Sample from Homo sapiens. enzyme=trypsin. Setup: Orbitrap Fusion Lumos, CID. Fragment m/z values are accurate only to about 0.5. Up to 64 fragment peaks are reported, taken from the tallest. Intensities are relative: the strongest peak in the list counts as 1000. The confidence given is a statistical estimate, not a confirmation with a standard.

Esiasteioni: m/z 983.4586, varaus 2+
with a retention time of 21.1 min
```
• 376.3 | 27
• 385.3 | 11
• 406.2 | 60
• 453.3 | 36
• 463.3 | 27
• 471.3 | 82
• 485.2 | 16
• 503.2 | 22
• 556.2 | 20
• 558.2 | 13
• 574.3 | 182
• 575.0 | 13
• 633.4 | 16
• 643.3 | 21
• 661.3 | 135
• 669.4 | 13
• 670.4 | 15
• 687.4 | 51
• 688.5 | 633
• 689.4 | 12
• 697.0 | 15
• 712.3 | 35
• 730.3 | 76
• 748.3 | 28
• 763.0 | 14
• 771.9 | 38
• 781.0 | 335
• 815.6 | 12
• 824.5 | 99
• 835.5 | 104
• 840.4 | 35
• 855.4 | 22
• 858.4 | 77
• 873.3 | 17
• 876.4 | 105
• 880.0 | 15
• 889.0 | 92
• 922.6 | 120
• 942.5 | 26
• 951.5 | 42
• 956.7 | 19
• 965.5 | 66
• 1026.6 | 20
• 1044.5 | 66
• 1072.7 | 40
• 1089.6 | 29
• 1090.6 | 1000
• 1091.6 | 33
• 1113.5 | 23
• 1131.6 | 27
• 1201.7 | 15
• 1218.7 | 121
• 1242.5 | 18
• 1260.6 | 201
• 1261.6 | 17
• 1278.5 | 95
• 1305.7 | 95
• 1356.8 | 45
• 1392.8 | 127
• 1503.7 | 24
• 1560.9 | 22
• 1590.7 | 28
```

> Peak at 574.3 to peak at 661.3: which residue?
Measured gap 87.0 versus residue mass 87.0: a match to serine (S).

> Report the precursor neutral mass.
First m/z − 1.00728, then × 2: 1964.903 Da.

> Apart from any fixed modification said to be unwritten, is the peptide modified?
Yes, this peptide has acetylation on the N-terminus, oxidation on M1, oxidation on M12 and a TMT 6/10/11-plex tag on K16.

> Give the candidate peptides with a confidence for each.
(+42.01)-M(+15.99)ESPASSQPASM(+15.99)PQSK(+229.16)
Probability correct: 99%

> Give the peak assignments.
y1 (376.3); b3 (406.2); y2 (463.3); b4-H2O (485.2); b4 (503.2); b5-H2O (556.2); b5 (574.3); b6-H2O (643.3); b6 (661.3); y4 (688.5); y4 isotope (689.4); b7-H2O (730.3); b7 (748.3); y13-H2O²⁺ (771.9); y13²⁺ (781.0); y14²⁺ (824.5); y5 (835.5); b8-H2O (858.4); b8 (876.4); y15²⁺ (889.0); y6 (922.6); b10 (1044.5); y8-H2O (1072.7); y8 (1090.6); y8 isotope (1091.6); b11-H2O (1113.5); b11 (1131.6); y9 (1218.7); b12-H2O (1260.6); b12 (1278.5); y10 (1305.7); y11 (1392.8); b14 (1503.7); y13 (1560.9); b15 (1590.7)

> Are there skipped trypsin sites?
No.

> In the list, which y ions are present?
y1, y2, y4, y5, y6, y8, y9, y10, y11, y13, y14 and y15.